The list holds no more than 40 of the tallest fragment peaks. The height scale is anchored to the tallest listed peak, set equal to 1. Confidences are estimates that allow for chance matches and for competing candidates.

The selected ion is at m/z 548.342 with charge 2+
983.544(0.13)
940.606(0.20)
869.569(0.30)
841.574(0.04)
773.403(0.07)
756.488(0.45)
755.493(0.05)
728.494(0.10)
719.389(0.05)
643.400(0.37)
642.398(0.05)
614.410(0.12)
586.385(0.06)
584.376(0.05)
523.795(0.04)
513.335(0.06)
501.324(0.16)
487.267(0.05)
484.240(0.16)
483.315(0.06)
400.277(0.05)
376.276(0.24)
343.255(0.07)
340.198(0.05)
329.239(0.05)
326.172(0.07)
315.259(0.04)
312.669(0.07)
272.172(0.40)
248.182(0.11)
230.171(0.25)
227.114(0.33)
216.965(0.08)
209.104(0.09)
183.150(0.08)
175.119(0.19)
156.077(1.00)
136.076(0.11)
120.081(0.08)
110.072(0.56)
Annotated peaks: 110.072: immonium H, 156.077: y(1)+, 209.104: y(2)-H2O+, 227.114: y(2)+, 230.171: intact tag, 329.239: b(1)+, 340.198: y(3)+, 586.385: b(4)+, 643.400: b(5)+, 728.494: a(6)+, 756.488: b(6)+, 841.574: a(7)+, 869.569: b(7)+, 940.606: b(8)+
Matches:
#1 [+229.1629]-VGSLGLLAH (very strong)
Monoisotopic mass: 1094.6651 Da; Backbone bonds with an ion: 6 of 8; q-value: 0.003; From protein: Golgin A3 (Golga3, D3ZLD5); Location: 223-231; Species: Rattus norvegicus; Observed mass: 1094.669 Da; Peptide ends: one end was not made by the enzyme

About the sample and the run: The material is from Rattus norvegicus. Experimental condition: material: adenohypophysis; multiplexed conditions: negative control and GnRH (gonadorelin) treated. Protease for the digest: trypsin. Instrument = Q Exactive HF; fragmentation = HCD.